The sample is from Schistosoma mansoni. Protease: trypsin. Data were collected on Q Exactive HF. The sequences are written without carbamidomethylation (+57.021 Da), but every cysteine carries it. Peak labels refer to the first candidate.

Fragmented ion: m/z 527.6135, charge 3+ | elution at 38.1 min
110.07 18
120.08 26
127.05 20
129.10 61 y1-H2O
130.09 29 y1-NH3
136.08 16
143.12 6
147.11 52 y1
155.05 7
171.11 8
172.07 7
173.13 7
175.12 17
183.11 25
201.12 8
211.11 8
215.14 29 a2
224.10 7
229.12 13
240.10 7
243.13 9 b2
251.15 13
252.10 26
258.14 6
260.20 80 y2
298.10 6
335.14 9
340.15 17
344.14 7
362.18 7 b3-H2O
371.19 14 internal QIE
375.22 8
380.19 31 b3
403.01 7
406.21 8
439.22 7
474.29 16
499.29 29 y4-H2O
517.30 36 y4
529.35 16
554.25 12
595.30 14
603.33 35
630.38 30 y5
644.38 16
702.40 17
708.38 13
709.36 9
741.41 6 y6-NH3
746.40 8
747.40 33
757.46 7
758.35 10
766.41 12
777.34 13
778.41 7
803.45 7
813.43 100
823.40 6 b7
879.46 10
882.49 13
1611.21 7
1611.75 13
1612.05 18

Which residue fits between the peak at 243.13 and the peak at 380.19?
The residue mass of histidine (H) is 137.06, which matches the gap of 137.06.

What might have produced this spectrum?
* IEHLESNQIEQLK 0.99

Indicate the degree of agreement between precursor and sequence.
The deviation from the calculated m/z of 527.6141 is -1.2 ppm.

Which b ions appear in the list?
b2, b3 and b7.

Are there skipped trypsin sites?
No missed cleavages.